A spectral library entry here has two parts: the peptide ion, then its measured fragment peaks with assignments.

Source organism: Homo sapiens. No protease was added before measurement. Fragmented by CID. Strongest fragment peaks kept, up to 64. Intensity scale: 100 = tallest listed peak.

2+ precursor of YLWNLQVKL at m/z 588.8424
<peaks>
178.247,6
188.071,8
205.097,7
228.171,5 = VK internal
242.150,5 = LQ internal
243.109,4
249.160,31 = a2
260.161,4
260.197,16 = y2
277.155,18 = b2
318.182,8
356.230,7 = QVK internal
359.266,7 = y3
374.204,6
447.237,9
450.769,10 = y7 2+
457.241,10
458.724,4
463.233,7 = b3
478.207,12
481.739,7
487.324,10 = y4
495.737,10
496.240,11
505.225,6
520.285,4
522.751,4
523.297,8 = b8 2+
531.785,11
544.306,4
544.720,8
545.220,10
558.258,4
563.272,42
563.773,43
566.749,6
570.243,14
570.323,5
571.338,8
573.267,4
600.258,4
600.413,6 = y5
618.310,6
671.339,6
673.336,10 = b5-NH3
690.362,15 = b5
704.291,4
714.452,25 = y6
786.369,8
801.392,8 = b6-NH3
803.363,9
818.421,14 = b6
859.447,15
882.529,4
899.491,4
900.459,16 = b7-NH3
900.533,100 = y7
916.445,7
917.490,47 = b7
928.505,4
955.406,7
972.531,41
1044.507,5
1045.604,5
</peaks>
Confidence in the match: near certain, 99%

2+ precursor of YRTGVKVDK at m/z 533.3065
<peaks>
151.133,4
178.246,4
209.092,3
221.084,20
225.043,4
226.119,17
239.095,7
244.129,9 = y2-H2O
262.140,16 = y2
281.051,3
295.103,7
299.061,3
303.145,9 = b2-NH3
320.171,9 = b2
325.188,2
343.197,6 = y3-H2O
361.208,11 = y3
369.122,17
388.742,3
393.734,21 = b7-H2O 2+
401.714,3
402.740,25 = b7 2+
410.719,6
436.760,2
441.764,3
446.256,4
450.275,2
451.247,5 = b8-H2O 2+
457.251,5
459.730,2
460.254,95 = b8 2+
468.243,3
468.736,2
469.259,71
471.293,6 = y4-H2O
477.247,3
478.241,2 = b4
489.304,3 = y4
495.311,5
502.290,3
506.290,2
506.783,3
507.277,2
511.289,5
515.296,85
516.273,5
549.314,5 = a5
577.310,24 = b5
594.341,5
600.338,4
610.330,3
705.405,55 = b6
707.398,3
728.430,7 = y7-H2O
746.441,9 = y7
776.478,12 = a7
786.463,19 = b7-H2O
804.474,52 = b7
820.434,3
822.487,3
901.494,5 = b8-H2O
902.483,4
919.500,100 = b8
937.511,31
</peaks>
Confidence in the match: near certain, 99%

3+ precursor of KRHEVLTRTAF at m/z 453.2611
<peaks>
151.118,15
151.125,28
151.136,82
166.086,19 = y1
178.248,35
267.643,23 = b4-NH3 2+
311.694,24
317.177,45 = b5-NH3 2+
325.690,51 = b5 2+
366.708,26
382.233,21 = b6 2+
385.205,65
392.559,16
394.210,100
398.236,18
403.569,17
404.235,52 = y7 2+
410.235,50
410.486,45
417.248,18
420.256,18
423.236,14
424.510,31
424.760,41
427.238,21
431.249,36
431.555,15
431.893,16
432.555,16
432.582,14
434.740,27
435.236,15
437.272,14
439.261,62
441.467,14
441.583,41
480.595,18
487.606,27
487.672,14
494.805,23
506.319,20
507.282,16
512.506,17
523.316,25
525.299,64
534.279,17 = b4-NH3
549.020,34
549.351,42
553.281,21
554.330,31
560.006,46
561.315,15
563.641,40
565.679,27
588.337,15 = b10-NH3 2+
595.320,85 = y5
596.849,24 = b10 2+
597.805,25
600.419,21
615.336,29 = y10 2+
633.354,16
708.406,98 = y6
787.417,36
807.473,16 = y7
</peaks>
Confidence in the match: near certain, 99%

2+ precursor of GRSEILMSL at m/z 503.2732
<peaks>
173.129,5
178.244,2
201.124,4 = y2-H2O
215.139,2
219.080,4 = MS internal
219.134,41 = y2
221.084,2
281.051,18
299.062,15
329.182,3
332.164,10 = y3-H2O
341.018,3
347.156,2
347.193,2
350.174,19 = y3
359.028,2
394.210,5 = b7 2+
399.727,3
415.037,11
419.743,3
423.729,9
428.253,2
428.721,12 = b8-H2O 2+
430.204,2 = b4
437.228,3
437.727,44 = b8 2+
438.253,2
445.249,6 = y4-H2O
446.260,2
458.291,2
460.879,2
463.259,10 = y4
471.266,6
479.746,2
480.275,4
481.494,3
481.745,3
484.737,4
485.267,11
488.752,2
494.269,6 = precursor-H2O 2+
494.796,8
543.289,22 = b5
561.340,6
626.327,2
626.661,2
656.374,48 = b6
660.337,4
660.409,9
704.880,6
725.395,2
743.408,4
761.358,2
769.468,2
774.451,3
786.428,2
787.414,100 = b7
838.480,9
856.421,2
857.417,4 = b8-NH3
873.455,4
874.447,20 = b8
875.435,6
889.412,2
</peaks>
Confidence in the match: near certain, 99%

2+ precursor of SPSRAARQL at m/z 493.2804
<peaks>
151.130,1
185.092,2 = b2
242.150,3 = y2-H2O
243.134,2 = y2-NH3
349.707,1
355.190,2 = b7-NH3 2+
357.723,2 = y6 2+
363.704,17 = b7 2+
372.709,6
375.206,3
392.234,2 = y7-H2O 2+
399.235,2 = y3-NH3
401.238,2 = y7 2+
405.223,1
410.214,2 = b4-H2O
410.706,2
411.199,1 = b4-NH3
413.220,1
413.737,3
414.232,2
416.260,2 = y3
418.727,1 = b8-H2O 2+
419.220,6 = b8-NH3 2+
419.716,3
421.733,7
427.734,10 = b8 2+
428.225,17 = b4
436.228,2
436.738,100
441.253,3 = y8-NH3 2+
449.765,1 = y8 2+
453.252,1
460.264,1
461.764,1
462.260,1
463.758,1
467.248,2
469.270,3
469.765,3
475.272,4
475.762,11
476.257,10
478.275,28
542.308,1 = a6
558.336,11 = y5
570.299,4 = b6
585.335,1
587.326,2
684.379,3
697.412,1 = y6-NH3
709.374,6 = b7-NH3
726.400,3 = b7
749.407,1
766.432,1
767.421,1
784.442,4 = y7-NH3
837.432,2 = b8-NH3
</peaks>
Confidence in the match: near certain, 99%